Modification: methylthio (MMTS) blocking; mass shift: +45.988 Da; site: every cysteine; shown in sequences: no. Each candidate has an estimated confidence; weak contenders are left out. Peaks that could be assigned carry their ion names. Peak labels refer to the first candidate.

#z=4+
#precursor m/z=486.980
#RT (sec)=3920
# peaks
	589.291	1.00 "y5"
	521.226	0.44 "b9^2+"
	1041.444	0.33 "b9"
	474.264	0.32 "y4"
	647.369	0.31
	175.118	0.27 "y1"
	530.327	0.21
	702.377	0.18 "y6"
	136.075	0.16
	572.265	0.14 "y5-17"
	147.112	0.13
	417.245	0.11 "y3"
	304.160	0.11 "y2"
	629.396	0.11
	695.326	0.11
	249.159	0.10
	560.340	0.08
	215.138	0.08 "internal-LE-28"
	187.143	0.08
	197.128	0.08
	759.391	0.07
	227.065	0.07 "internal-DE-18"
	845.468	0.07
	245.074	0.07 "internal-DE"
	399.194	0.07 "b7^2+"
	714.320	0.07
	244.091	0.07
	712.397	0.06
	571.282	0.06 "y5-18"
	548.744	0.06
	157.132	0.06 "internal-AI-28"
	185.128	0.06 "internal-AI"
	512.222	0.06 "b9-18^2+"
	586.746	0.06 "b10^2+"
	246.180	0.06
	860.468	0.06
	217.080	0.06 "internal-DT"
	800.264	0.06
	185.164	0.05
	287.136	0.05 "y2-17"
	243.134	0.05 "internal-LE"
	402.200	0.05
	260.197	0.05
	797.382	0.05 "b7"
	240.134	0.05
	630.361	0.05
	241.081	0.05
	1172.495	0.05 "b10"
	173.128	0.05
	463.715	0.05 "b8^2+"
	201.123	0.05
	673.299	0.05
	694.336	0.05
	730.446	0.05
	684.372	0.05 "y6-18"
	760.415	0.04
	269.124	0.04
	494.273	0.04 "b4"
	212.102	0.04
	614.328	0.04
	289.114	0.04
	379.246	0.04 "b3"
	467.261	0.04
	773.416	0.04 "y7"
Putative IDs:
1. KIHDTSDEDMAIN(deam)GLER (near certain, 99%)
Share of listed intensity explained: 59%
Backbone bonds with an ion: 12 of 16
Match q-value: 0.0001
Measured neutral mass: 1943.891 Da
Order not shown by the fragments: K1-H3, T5-D7

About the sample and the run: The sample was obtained from Saccharomyces cerevisiae. Sample details: material: whole cell lysate, affinity pulldown eluate; medium: YPD; time: mid-exponential phase. Proteolytic enzyme: trypsin. The mass spectrometer was Q Exactive.